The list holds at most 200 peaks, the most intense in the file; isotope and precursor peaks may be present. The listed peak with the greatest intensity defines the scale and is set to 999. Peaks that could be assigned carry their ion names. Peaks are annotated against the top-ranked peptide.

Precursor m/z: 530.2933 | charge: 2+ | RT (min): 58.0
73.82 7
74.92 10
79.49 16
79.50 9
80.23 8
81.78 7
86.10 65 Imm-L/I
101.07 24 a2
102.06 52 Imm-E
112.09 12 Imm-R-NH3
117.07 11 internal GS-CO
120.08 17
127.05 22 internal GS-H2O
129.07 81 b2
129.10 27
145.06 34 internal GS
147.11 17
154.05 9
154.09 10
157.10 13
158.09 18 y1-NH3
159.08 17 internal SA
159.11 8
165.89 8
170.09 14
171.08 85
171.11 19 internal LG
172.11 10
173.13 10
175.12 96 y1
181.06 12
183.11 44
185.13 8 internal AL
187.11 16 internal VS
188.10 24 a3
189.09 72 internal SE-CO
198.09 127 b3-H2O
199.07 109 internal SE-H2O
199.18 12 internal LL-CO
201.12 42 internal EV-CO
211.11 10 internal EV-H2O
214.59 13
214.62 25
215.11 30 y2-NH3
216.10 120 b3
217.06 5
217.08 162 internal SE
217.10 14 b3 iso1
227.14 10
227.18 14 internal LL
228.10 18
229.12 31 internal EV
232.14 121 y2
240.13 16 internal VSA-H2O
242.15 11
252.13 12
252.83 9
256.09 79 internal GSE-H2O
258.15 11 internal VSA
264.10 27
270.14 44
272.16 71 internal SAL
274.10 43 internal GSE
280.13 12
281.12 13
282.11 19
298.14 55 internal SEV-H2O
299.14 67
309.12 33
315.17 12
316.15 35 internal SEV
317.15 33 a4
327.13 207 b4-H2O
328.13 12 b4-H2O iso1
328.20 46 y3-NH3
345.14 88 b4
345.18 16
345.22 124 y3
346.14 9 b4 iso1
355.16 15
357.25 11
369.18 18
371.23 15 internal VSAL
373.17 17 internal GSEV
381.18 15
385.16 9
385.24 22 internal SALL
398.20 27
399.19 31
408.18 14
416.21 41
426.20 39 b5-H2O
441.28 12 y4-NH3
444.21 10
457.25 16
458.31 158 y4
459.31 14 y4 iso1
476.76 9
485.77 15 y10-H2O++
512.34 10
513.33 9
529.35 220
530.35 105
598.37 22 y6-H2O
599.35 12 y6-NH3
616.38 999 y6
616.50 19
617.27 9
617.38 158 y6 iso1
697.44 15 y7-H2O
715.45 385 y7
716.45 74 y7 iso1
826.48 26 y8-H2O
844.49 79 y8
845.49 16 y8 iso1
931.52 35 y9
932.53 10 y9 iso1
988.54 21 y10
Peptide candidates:
1) AGSEVSALLGR (99%)
Modified residues: none
Calculated mass: 1058.5720 Da
Explained intensity: 77%
Cleavages seen: 9 of 10
Measured neutral mass: 1058.572 Da
Peptide ends: one end was not made by the enzyme
Residues whose order the peaks leave open: S6-A7

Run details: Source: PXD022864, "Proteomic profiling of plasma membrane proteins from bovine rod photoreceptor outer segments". The study's record names Bos taurus and Mus musculus. The sample: material: retina serial section; section number: 4. The sample was digested using trypsin. Instrument and fragmentation method: Q Exactive HF, HCD.